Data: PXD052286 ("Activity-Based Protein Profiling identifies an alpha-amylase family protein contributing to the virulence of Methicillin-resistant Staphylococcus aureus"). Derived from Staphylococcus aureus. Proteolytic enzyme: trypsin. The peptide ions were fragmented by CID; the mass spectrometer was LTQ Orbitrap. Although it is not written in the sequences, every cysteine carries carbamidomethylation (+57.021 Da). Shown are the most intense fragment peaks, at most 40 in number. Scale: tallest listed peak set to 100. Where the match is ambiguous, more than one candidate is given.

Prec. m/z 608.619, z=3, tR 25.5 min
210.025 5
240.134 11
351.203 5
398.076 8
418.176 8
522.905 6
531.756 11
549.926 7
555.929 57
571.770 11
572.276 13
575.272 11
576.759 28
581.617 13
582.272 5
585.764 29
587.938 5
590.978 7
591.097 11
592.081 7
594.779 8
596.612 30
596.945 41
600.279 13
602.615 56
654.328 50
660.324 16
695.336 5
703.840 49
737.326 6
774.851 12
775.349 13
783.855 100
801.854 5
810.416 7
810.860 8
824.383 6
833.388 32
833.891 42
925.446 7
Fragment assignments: {"y3 +FGK": 351.203, "y6 +GM(ox)V": 654.328, "y8 +GV": 810.416, "y9 +D": 925.446, "y10++ +H": 531.756, "y11++ +S": 575.272, "y13++ +LG": 660.324, "y14++ +S": 703.840, "y15++ +C": 783.855, "y15+++": 522.905, "y16++ +V": 833.388, "y16+++": 555.929, "b4": 418.176, "b12++": 585.764, "b15++ +GM(ox)V": 737.326, "b16++ +F": 810.860, "y12-H2O++": 594.779, "y15-H2O++": 774.851, "y15-NH3++": 775.349, "y16-H2O++": 824.383, "b3-H2O": 240.134, "b6-H2O": 600.279, "b12-H2O++": 576.759, "b16-H2O++": 801.854, "prec-H2O+++": 602.615, "y16++ isotope": 833.891}
Likeliest peptide: GTVCSLGSHDGVGM(ox)VFGK - very high
PTMs: oxidation on M14
Molecular formula: C76H122N22O26S2
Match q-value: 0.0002
From protein: Type II NADH:quinone oxidoreductase (SAV0941, Q99VE0)
Position in protein: 351-368
Species: Staphylococcus aureus
Precursor neutral mass: 1822.835 Da
Order not shown by the fragments: G1-T2, L6-G7, G11-V12, G13-V15, G17-K18